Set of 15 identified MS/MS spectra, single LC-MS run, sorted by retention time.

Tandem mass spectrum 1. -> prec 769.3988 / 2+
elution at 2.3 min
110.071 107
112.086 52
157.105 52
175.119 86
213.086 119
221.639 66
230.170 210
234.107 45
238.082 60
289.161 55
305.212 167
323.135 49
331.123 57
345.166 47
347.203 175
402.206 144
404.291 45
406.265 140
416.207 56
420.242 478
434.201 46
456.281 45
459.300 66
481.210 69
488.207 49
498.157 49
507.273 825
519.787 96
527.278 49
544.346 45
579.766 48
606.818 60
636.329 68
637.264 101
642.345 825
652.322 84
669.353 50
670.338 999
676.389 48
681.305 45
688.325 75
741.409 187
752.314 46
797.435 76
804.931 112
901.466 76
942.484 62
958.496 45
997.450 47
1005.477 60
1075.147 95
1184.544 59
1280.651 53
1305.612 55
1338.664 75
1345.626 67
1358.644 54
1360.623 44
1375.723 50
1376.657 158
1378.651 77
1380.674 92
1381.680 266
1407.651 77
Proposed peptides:
1. [TMTpro]-TAC[Carbamidomethyl]PSLQEATR (highly likely, 90%)
Modified residues: a TMTpro tag on the N-terminus and carbamidomethylation on C3; Molecular formula: C57[13C]7H109N17[15N]2O22S; Matched intensity: 9%; Bonds covered: 4 of 10
Ion assignments: 175.119 (y1), 347.203 (y3), 901.466 (y8), 406.265 (b1), 112.086 (imm R-NH3), 305.212 (whole tag)

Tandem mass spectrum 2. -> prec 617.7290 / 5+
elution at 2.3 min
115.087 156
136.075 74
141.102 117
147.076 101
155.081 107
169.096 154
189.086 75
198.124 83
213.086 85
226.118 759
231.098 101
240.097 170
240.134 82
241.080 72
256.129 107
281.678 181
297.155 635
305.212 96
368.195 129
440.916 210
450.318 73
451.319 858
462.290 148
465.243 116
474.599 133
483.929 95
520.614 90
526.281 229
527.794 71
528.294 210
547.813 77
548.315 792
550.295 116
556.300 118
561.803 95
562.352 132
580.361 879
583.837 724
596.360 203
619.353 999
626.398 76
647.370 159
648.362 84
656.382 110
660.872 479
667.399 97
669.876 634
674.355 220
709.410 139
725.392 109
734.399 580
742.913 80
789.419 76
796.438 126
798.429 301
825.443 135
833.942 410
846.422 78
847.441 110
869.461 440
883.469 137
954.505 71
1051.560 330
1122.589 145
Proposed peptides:
1. [TMTpro]-K[TMTpro]GEGDAATEQAAPQAPASSEEK[TMTpro] (almost certain, 99%)
Modified residues: a TMTpro tag on the N-terminus, a TMTpro tag on K1 and a TMTpro tag on K22; Molecular formula: C112[13C]21H217N29[15N]6O47; Matched intensity: 80%; Bonds covered: 17 of 21
Ion assignments: 451.319 (y1), 580.361 (y2), 709.410 (y3), 796.438 (y4), 883.469 (y5), 954.505 (y6), 1051.560 (y7), 526.281 (y7++), 1122.589 (y8), 561.803 (y8++), 674.355 (y10++), 462.290 (b3++), 548.315 (b5++), 583.837 (b6++), 619.353 (b7++), 669.876 (b8++), 734.399 (b9++), 798.429 (b10++), 833.942 (b11++), 869.461 (b12++), 562.352 (y2-H2O), 281.678 (y2-H2O++), 660.872 (b8-H2O++), 725.392 (b9-H2O++), 789.419 (b10-H2O++), 825.443 (b11-NH3++), 141.102 (internal-AP-CO), 169.096 (internal-AP), 198.124 (internal-PQ-CO), 213.086 (internal-TE-H2O), 226.118 (internal-PQ), 231.098 (internal-TE), 240.134 (internal-AAP), 256.129 (internal-PAS), 297.155 (internal-APQ), 368.195 (internal-QAAP), 465.243 (internal-PQAPA), 305.212 (whole tag)

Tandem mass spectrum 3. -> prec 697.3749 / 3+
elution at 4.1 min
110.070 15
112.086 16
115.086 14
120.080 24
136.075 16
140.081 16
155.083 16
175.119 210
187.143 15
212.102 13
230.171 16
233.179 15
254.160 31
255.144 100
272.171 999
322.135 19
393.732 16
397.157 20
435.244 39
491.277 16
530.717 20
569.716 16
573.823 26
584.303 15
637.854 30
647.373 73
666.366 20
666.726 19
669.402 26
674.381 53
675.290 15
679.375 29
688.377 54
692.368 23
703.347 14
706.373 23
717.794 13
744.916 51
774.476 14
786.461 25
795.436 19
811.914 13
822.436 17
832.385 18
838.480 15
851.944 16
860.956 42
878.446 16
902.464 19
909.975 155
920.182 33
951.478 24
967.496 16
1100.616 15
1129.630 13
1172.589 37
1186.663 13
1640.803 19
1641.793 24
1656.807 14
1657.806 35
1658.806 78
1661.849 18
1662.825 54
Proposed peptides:
1. [TMTpro]-NIDRTELQTITNDPR (almost certain, 99%)
Modified residues: a TMTpro tag on the N-terminus; Molecular formula: C81[13C]7H149N25[15N]2O31; Matched intensity: 62%; Bonds covered: 8 of 14
Ion assignments: 175.119 (y1), 272.171 (y2), 647.373 (b3), 573.823 (b7++), 637.854 (b8++), 688.377 (b9++), 744.916 (b10++), 795.436 (b11++), 909.975 (b13++), 254.160 (y2-H2O), 255.144 (y2-NH3), 679.375 (b9-H2O++), 112.086 (imm R-NH3)

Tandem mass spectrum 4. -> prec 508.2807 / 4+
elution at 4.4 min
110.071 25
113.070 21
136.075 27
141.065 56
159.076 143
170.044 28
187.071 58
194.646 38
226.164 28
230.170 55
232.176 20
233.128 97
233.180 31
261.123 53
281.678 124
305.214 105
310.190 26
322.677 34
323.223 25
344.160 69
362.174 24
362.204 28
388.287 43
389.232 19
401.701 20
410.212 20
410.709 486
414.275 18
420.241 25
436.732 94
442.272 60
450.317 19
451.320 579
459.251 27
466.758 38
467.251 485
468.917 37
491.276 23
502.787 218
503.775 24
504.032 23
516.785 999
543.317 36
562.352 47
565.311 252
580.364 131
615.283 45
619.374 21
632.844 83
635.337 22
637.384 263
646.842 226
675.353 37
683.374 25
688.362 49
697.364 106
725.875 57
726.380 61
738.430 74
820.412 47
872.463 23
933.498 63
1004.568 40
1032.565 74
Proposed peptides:
1. [TMTpro]-DREDLVPYTGEK[TMTpro] (almost certain, 99%)
Modified residues: a TMTpro tag on the N-terminus and a TMTpro tag on K12; Molecular formula: C77[13C]14H146N18[15N]4O29; Matched intensity: 80%; Bonds covered: 9 of 11
Ion assignments: 451.320 (y1), 226.164 (y1++), 580.364 (y2), 637.384 (y3), 738.430 (y4), 420.241 (b1), 820.412 (b4), 410.709 (b4++), 933.498 (b5), 467.251 (b5++), 1032.565 (b6), 516.785 (b6++), 565.311 (b7++), 646.842 (b8++), 697.364 (b9++), 725.875 (b10++), 562.352 (y2-H2O), 281.678 (y2-H2O++), 619.374 (y3-H2O), 310.190 (y3-H2O++), 688.362 (b3-NH3), 401.701 (b4-H2O++), 1004.568 (a6), 503.775 (p-H2O++++), 141.065 (internal-TG-H2O), 159.076 (internal-TG), 187.071 (internal-GE), 233.128 (internal-PY-CO), 261.123 (internal-PY), 344.160 (internal-PYT-H2O), 362.174 (internal-PYT), 136.075 (imm Y), 305.214 (whole tag), 726.380 (b10++ M+1)

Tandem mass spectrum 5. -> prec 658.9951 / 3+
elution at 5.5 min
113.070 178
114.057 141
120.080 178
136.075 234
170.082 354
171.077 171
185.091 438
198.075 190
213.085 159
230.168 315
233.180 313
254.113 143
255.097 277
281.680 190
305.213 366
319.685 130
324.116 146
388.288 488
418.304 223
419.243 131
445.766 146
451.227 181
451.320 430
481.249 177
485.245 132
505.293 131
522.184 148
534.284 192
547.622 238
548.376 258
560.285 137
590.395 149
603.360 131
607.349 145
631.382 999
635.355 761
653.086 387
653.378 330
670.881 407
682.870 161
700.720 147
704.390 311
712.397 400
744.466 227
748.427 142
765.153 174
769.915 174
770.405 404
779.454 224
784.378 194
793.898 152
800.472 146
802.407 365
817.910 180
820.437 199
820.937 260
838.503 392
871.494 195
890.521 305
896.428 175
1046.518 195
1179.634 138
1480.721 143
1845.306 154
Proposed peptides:
1. [Acetyl]-AASTDM[Oxidation]AGLEESFRK[TMTpro] (highly likely, 90%)
Modified residues: acetylation on the N-terminus, oxidation on M6 and a TMTpro tag on K15; Molecular formula: C77[13C]7H136N20[15N]2O30S; Matched intensity: 19%; Bonds covered: 5 of 14
Ion assignments: 451.320 (y1), 635.355 (y8++), 670.881 (y9++), 114.057 (b1), 185.091 (b2), 590.395 (y2-NH3), 254.113 (b3-H2O), 120.080 (imm F), 305.213 (whole tag)

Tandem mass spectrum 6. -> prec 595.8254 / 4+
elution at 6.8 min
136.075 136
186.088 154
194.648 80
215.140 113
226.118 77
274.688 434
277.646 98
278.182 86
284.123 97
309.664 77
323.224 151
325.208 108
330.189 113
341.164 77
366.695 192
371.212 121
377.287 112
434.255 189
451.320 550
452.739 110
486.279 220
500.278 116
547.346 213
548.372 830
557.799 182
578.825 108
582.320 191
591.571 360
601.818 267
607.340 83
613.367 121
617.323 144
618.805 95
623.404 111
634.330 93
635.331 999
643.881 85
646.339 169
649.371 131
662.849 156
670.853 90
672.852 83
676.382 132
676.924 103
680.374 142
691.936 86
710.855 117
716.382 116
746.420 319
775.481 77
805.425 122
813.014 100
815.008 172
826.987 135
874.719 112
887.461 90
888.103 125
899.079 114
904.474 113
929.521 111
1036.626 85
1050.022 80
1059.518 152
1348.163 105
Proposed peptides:
1. [TMTpro]-ESNPATINAATELDTPK[TMTpro] (highly likely, 90%)
Modified residues: a TMTpro tag on the N-terminus and a TMTpro tag on K17; Molecular formula: C90[13C]14H172N22[15N]4O36; Matched intensity: 36%; Bonds covered: 6 of 16
Ion assignments: 451.320 (y1), 548.372 (y2), 274.688 (y2++), 325.208 (y3++), 434.255 (b1), 635.331 (b3), 904.474 (b6), 617.323 (b3-H2O), 607.340 (a3), 591.571 (p-NH3++++)

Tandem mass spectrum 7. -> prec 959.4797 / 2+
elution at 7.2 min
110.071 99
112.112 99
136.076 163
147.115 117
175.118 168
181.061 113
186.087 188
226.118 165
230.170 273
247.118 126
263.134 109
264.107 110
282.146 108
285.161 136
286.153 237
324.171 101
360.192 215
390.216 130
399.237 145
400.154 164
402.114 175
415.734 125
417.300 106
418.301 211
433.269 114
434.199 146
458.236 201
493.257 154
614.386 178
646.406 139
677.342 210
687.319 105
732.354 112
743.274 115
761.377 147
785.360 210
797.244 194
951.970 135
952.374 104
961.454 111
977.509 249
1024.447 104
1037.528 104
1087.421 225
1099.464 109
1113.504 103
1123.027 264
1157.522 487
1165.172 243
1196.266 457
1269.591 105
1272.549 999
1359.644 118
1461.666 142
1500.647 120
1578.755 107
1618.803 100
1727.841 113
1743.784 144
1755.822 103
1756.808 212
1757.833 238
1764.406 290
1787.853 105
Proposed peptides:
1. [TMTpro]-LLDDSEYTC[Carbamidomethyl]TIQR (almost certain, 99%)
Modified residues: a TMTpro tag on the N-terminus and carbamidomethylation on C9; Molecular formula: C75[13C]7H133N19[15N]2O29S; Matched intensity: 28%; Bonds covered: 6 of 12
Ion assignments: 175.118 (y1), 677.342 (y5), 1157.522 (y9), 1272.549 (y10), 1500.647 (y12), 418.301 (b1), 646.406 (b3), 977.509 (b6), 286.153 (y2-NH3), 399.237 (y3-NH3), 136.076 (imm Y)

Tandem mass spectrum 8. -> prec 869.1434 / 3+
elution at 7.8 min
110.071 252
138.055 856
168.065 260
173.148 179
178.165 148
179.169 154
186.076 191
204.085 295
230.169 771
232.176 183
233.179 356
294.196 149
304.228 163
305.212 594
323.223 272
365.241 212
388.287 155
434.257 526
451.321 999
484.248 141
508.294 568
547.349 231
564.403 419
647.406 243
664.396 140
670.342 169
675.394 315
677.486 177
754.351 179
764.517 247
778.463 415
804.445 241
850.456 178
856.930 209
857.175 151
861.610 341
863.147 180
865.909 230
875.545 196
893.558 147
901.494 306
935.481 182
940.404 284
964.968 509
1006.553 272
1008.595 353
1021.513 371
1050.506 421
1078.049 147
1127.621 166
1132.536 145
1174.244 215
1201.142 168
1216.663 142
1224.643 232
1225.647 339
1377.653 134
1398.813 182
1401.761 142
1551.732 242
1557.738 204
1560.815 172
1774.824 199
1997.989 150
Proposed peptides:
1. [TMTpro]-ELQEMDK[TMTpro]DDESLIK[TMTpro] (almost certain, 99%)
Modified residues: a TMTpro tag on the N-terminus, a TMTpro tag on K7 and a TMTpro tag on K14; Molecular formula: C94[13C]21H192N20[15N]6O38S; Matched intensity: 42%; Bonds covered: 12 of 13
Ion assignments: 451.321 (y1), 564.403 (y2), 677.486 (y3), 764.517 (y4), 893.558 (y5), 1008.595 (y6), 778.463 (y8++), 901.494 (y10++), 434.257 (b1), 547.349 (b2), 675.394 (b3), 804.445 (b4), 935.481 (b5), 1050.506 (b6), 856.930 (b9++), 964.968 (b11++), 1021.513 (b12++), 1078.049 (b13++), 875.545 (y5-H2O), 647.406 (a3), 863.147 (p-H2O+++), 305.212 (whole tag)

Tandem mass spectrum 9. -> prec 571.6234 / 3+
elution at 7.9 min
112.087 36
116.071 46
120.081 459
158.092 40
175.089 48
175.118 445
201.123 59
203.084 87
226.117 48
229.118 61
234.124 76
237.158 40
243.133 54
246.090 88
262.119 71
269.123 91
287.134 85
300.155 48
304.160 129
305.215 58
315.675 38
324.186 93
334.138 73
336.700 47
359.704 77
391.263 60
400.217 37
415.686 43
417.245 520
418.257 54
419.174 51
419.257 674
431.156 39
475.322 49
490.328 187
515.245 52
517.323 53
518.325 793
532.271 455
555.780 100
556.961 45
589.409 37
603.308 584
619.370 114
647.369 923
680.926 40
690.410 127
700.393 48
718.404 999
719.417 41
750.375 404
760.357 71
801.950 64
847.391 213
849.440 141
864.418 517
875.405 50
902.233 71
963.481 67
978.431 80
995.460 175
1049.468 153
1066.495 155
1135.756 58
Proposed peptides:
1. [TMTpro]-NVEAMNFADIER (almost certain, 99%)
Modified residues: a TMTpro tag on the N-terminus; Molecular formula: C67[13C]7H118N18[15N]2O24S; Matched intensity: 87%; Bonds covered: 11 of 11
Ion assignments: 175.118 (y1), 304.160 (y2), 417.245 (y3), 532.271 (y4), 603.308 (y5), 750.375 (y6), 864.418 (y7), 995.460 (y8), 1066.495 (y9), 419.257 (b1), 518.325 (b2), 647.369 (b3), 718.404 (b4), 849.440 (b5), 963.481 (b6), 158.092 (y1-NH3), 287.134 (y2-NH3), 400.217 (y3-NH3), 515.245 (y4-NH3), 847.391 (y7-NH3), 978.431 (y8-NH3), 1049.468 (y9-NH3), 700.393 (b4-H2O), 391.263 (a1), 490.328 (a2), 619.370 (a3), 690.410 (a4), 175.089 (internal-AM-CO), 201.123 (internal-VE-CO), 203.084 (internal-AM), 229.118 (internal-VE), 234.124 (internal-NF-CO), 243.133 (internal-IE), 246.090 (internal-MN), 262.119 (internal-NF), 300.155 (internal-VEA), 334.138 (internal-FAD), 112.087 (imm R-NH3), 120.081 (imm F), 305.215 (whole tag)

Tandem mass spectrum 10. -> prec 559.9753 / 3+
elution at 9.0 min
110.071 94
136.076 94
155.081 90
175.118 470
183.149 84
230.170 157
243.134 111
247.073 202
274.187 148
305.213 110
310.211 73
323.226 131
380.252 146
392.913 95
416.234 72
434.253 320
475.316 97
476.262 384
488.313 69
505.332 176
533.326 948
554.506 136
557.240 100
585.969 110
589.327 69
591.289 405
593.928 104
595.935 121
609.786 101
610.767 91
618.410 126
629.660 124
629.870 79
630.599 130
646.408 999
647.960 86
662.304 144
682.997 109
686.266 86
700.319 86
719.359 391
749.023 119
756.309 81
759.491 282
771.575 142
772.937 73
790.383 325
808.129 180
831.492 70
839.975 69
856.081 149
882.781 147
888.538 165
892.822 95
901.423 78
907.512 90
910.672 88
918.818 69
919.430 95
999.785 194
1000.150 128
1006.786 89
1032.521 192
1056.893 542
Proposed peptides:
1. [TMTpro]-EVLLEAQDMAVR (almost certain, 99%)
Modified residues: a TMTpro tag on the N-terminus; Molecular formula: C66[13C]7H125N17[15N]2O23S; Matched intensity: 53%; Bonds covered: 10 of 11
Ion assignments: 175.118 (y1), 274.187 (y2), 476.262 (y4), 591.289 (y5), 719.359 (y6), 790.383 (y7), 919.430 (y8), 1032.521 (y9), 434.253 (b1), 533.326 (b2), 646.408 (b3), 759.491 (b4), 888.538 (b5), 901.423 (y8-H2O), 505.332 (a2), 618.410 (a3), 243.134 (internal-LE), 247.073 (internal-DM), 305.213 (whole tag)

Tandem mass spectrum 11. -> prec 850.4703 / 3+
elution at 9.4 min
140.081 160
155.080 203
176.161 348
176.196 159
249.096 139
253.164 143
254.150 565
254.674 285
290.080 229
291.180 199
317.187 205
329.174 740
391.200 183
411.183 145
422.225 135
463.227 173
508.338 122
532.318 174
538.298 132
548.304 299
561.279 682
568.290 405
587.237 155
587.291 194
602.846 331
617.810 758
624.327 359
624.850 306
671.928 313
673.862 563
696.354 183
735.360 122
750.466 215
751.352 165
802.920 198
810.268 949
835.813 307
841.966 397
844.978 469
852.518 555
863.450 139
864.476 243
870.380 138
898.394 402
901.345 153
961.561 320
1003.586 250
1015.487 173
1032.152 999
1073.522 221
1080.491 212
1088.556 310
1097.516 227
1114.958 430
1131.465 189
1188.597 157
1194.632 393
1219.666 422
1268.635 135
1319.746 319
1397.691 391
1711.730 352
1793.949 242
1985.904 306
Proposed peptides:
1. [TMTpro]-GRDTEAAELVPGVAELEGK[TMTpro] (highly likely, 90%)
Modified residues: a TMTpro tag on the N-terminus and a TMTpro tag on K19; Molecular formula: C98[13C]14H187N25[15N]4O37; Matched intensity: 10%; Bonds covered: 6 of 18
Ion assignments: 508.338 (y2), 254.674 (y2++), 750.466 (y4), 317.187 (b3++), 863.450 (b5), 624.327 (b9++), 673.862 (b10++)

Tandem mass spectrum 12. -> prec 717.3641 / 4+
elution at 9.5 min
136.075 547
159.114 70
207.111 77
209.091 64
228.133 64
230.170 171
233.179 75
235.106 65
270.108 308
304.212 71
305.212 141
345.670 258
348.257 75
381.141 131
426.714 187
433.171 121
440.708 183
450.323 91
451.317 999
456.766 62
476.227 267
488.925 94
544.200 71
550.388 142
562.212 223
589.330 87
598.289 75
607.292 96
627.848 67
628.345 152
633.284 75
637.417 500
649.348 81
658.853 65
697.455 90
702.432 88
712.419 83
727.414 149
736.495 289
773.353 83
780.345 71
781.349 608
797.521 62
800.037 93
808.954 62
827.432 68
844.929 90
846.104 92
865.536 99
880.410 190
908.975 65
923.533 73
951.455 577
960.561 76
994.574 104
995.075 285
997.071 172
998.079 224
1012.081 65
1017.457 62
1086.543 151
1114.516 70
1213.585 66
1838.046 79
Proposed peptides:
1. [TMTpro]-DGSC[Carbamidomethyl]GVAYVVQEPGDYEVSVK[TMTpro] (almost certain, 99%)
Modified residues: a TMTpro tag on the N-terminus, carbamidomethylation on C4 and a TMTpro tag on K21; Molecular formula: C113[13C]14H198N26[15N]4O42S; Matched intensity: 52%; Bonds covered: 11 of 20
Ion assignments: 451.317 (y1), 550.388 (y2), 637.417 (y3), 736.495 (y4), 865.536 (y5), 649.348 (y9++), 827.432 (y12++), 781.349 (b5), 880.410 (b6), 951.455 (b7), 1114.516 (b8), 1213.585 (b9), 207.111 (internal-AY-CO), 228.133 (internal-VQ), 235.106 (internal-AY), 270.108 (internal-PGD), 433.171 (internal-PGDY), 562.212 (internal-PGDYE), 136.075 (imm Y), 305.212 (whole tag)

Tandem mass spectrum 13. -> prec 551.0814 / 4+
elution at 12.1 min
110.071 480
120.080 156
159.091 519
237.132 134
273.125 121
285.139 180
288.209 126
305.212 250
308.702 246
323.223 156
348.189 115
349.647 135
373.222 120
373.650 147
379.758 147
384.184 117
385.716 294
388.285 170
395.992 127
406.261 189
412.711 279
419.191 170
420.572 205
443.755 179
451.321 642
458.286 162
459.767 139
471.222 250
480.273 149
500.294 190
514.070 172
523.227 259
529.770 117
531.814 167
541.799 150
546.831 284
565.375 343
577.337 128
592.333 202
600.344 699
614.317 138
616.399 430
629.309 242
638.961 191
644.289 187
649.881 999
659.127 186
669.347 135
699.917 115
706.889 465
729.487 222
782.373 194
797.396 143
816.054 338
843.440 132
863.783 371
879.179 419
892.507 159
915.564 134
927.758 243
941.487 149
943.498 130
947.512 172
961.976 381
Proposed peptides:
1. [TMTpro]-TPIIWFHVVPAANK[TMTpro] (almost certain, 99%)
Modified residues: a TMTpro tag on the N-terminus and a TMTpro tag on K14; Molecular formula: C94[13C]14H167N21[15N]4O23; Matched intensity: 33%; Bonds covered: 7 of 13
Ion assignments: 451.321 (y1), 406.261 (b1), 616.399 (b3), 729.487 (b4), 915.564 (b5), 600.344 (b7++), 649.881 (b8++), 546.831 (p-NH3++++), 110.071 (imm H), 120.080 (imm F), 159.091 (imm W), 305.212 (whole tag)

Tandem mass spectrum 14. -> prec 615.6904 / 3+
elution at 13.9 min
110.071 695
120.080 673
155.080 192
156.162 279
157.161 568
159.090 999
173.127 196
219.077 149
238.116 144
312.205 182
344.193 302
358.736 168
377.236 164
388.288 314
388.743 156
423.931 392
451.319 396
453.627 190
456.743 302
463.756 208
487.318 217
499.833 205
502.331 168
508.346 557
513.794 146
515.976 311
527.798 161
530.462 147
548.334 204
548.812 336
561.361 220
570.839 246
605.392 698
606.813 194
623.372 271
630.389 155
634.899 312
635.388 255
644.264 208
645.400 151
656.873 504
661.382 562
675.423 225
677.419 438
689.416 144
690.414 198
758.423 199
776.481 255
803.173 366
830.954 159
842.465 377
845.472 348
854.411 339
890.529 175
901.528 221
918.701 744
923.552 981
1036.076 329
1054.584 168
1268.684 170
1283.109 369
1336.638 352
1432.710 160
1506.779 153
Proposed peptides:
1. [TMTpro]-SLTAVFMWPGK[TMTpro] (almost certain, 99%)
Modified residues: a TMTpro tag on the N-terminus and a TMTpro tag on K11; Molecular formula: C75[13C]14H139N15[15N]4O20S; Matched intensity: 27%; Bonds covered: 7 of 10
Ion assignments: 451.319 (y1), 508.346 (y2), 605.392 (y3), 677.419 (b4), 776.481 (b5), 923.552 (b6), 1054.584 (b7), 487.318 (b2-H2O), 120.080 (imm F), 159.090 (imm W)

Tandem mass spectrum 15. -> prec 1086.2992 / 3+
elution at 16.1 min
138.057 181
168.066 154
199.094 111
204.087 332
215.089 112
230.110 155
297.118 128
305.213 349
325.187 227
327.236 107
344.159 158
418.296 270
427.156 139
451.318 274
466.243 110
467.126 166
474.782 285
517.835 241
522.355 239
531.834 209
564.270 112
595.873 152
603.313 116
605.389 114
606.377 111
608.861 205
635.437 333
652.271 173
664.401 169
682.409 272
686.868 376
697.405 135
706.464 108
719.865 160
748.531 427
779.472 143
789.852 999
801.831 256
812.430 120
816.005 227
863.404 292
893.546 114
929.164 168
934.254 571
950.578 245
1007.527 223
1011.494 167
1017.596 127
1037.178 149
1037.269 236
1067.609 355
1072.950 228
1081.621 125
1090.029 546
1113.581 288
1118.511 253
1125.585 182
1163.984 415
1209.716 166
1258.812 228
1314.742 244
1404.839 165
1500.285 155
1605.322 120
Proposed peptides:
1. [TMTpro]-ITYPLGLATLGATVC[Carbamidomethyl]YPVQSVIIAK[TMTpro] (highly likely, 90%)
Modified residues: a TMTpro tag on the N-terminus, carbamidomethylation on C15 and a TMTpro tag on K25; Molecular formula: C139[13C]14H252N30[15N]4O40S; Matched intensity: 20%; Bonds covered: 9 of 24
Ion assignments: 451.318 (y1), 522.355 (y2), 635.437 (y3), 748.531 (y4), 1258.812 (y9), 418.296 (b1), 682.409 (b3), 779.472 (b4), 1404.839 (b11), 664.401 (b3-H2O), 305.213 (whole tag)

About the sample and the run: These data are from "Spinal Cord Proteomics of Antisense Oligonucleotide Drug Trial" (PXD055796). Source organism: Homo sapiens. Experimental condition: run type: fraction series; material: spinal cord tissue; extract: high-pH reversed-phase peptide fraction; fraction: 57. Digestion enzyme: trypsin. Instrument: Orbitrap Astral; fragmentation: HCD.